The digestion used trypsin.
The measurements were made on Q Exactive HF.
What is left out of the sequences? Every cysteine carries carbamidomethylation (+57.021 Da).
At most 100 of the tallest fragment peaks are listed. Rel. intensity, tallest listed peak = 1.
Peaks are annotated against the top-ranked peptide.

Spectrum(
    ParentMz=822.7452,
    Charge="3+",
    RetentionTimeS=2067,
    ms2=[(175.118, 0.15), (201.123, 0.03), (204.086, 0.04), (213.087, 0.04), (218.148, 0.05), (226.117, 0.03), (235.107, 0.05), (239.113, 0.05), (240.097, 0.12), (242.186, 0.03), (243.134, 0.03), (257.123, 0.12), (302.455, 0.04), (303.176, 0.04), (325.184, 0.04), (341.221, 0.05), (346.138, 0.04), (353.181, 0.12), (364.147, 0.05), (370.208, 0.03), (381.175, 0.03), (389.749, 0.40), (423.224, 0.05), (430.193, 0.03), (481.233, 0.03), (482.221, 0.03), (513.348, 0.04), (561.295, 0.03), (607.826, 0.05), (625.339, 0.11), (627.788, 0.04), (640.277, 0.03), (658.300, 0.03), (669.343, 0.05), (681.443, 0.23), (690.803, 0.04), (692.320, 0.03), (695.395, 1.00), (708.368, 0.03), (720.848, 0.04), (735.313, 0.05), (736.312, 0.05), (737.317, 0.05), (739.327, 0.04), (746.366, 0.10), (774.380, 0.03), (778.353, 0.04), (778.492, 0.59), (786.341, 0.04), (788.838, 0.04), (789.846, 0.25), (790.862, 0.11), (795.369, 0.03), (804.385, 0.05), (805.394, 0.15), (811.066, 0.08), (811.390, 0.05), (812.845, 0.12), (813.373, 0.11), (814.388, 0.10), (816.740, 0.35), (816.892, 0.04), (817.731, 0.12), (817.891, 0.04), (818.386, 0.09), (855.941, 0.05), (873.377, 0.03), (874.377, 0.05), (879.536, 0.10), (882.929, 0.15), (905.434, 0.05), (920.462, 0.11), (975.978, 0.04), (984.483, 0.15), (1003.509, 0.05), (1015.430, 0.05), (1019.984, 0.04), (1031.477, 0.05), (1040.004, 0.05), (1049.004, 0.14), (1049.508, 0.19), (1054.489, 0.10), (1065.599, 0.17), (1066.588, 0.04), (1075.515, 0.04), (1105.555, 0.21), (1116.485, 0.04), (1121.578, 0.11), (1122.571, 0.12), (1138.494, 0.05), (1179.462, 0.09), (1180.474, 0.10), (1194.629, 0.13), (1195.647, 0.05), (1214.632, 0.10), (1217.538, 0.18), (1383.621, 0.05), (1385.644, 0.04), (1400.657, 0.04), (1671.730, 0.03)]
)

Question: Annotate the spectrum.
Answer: 239.113 b2-H2O; 240.097 b2-NH3; 257.123 b2; 341.221 y6^2+; 353.181 b3-NH3; 370.208 b3; 389.749 y7^2+; 481.233 b4-H2O; 482.221 b4-NH3; 513.348 y4; 627.788 b10-H2O^2+; 681.443 y6; 692.320 b11-H2O^2+; 739.327 b6-NH3; 778.492 y7; 816.740 precursor-H2O^3+; 855.941 y15^2+; 879.536 y8; 920.462 y16^2+; 975.978 y17-NH3^2+; 984.483 y17^2+; 1040.004 y18-H2O^2+; 1049.004 y18^2+; 1049.508 y18^2+ 13C; 1065.599 y10; 1105.555 y19^2+; 1194.629 y11; 1383.621 b11-H2O

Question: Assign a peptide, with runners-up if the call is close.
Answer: QQIEQECEKVEGETPPAPIRK, probability 99%

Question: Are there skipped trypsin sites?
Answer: No cut occurred after K9 and R20, so the count is 2.

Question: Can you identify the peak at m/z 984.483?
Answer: m/z 984.483, ion y17^2+, the last 17 residues (QECEKVEGETPPAPIRK), charge 2+.